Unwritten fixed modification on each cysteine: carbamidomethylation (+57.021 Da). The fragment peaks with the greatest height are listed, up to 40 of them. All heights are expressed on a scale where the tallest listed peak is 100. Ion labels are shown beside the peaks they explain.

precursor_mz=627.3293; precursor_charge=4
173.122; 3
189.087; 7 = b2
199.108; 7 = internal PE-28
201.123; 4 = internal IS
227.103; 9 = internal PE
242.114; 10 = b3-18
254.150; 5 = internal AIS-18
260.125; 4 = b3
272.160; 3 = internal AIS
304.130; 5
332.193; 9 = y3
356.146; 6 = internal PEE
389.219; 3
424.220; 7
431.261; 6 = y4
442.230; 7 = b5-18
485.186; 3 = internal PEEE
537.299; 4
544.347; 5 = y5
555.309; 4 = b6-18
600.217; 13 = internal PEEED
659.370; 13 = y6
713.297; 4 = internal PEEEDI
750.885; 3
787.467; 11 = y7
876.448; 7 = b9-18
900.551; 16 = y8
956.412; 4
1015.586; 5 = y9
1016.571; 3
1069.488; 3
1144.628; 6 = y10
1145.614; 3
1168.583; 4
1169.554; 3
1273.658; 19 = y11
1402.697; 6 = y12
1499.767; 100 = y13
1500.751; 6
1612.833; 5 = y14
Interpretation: STAISLYGTLPEEEDIKDIVGQK (very high, 99%)
Modified residues: none | Molecular formula: C110H180N26O40 | Calculated mass: 2505.2850 Da | Precursor error: +1.2 ppm | Explained intensity: 85% | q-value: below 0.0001 | From protein: Elongation factor 2 (SMACR_00852, A0A8S9A7J5) | Location: 72-94 | Neutral mass: 2505.288 Da | Order not fixed by the main ion series: S1-T2, I4-T9, G21-K23

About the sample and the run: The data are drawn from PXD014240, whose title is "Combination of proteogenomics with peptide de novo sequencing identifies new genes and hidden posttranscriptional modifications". Sampled organism(s): Sordaria macrospora. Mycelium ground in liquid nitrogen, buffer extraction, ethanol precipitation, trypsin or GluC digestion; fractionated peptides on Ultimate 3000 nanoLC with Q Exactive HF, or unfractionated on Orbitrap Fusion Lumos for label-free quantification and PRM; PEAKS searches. Recorded for this sample: strain: R19027 (wild type); genotype: wild type; genome: PRJNA391581; material: mycelium; time: 7 days; medium: BMM liquid medium; method: trypsin digestion, pH 8. Peptides were generated by digestion with trypsin.